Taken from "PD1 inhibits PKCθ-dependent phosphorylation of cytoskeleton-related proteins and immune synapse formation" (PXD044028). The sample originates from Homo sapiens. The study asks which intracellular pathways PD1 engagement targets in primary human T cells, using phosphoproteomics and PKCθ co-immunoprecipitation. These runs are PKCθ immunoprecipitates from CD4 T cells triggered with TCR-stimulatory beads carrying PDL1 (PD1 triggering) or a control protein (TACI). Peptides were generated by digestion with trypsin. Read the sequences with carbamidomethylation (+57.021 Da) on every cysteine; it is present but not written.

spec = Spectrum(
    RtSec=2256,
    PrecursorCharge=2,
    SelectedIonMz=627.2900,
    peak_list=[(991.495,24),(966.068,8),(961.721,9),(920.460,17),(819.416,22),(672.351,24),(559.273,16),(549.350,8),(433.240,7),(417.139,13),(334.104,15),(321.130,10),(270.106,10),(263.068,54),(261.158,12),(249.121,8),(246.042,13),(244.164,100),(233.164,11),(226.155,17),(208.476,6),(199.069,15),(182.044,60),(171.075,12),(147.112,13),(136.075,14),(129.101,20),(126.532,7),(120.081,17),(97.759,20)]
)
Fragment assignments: {"147.11": "y1 +K", "244.16": "y2 +P", "559.27": "y5 +AED", "672.35": "y6 +L", "819.42": "y7 +F", "920.46": "y8 +T", "991.50": "y9 +A", "263.07": "b2 +DM[Oxidation]", "334.10": "b3 +A", "129.10": "y1-H2O", "226.16": "y2-H2O", "199.07": "b2-CH4SO", "270.11": "b3-CH4SO", "417.14": "b4-H2O", "233.16": "FL-CO internal", "249.12": "TF internal", "261.16": "FL internal", "433.24": "ATFL internal", "120.08": "imm. F"}
Interpretation: DM[Oxidation]ATFLAEDPK
Probability: 99%
Also possible: none found
PTMs: oxidation on M2 | Elemental formula: C54H84N12O20S | Calculated mass: 1252.5646 Da | Precursor mass error: +0.7 ppm | Explained intensity: 71% | Protein: DNA dC->dU-editing enzyme APOBEC-3G (APOBEC3G, Q9HC16) | Protein's organism: Homo sapiens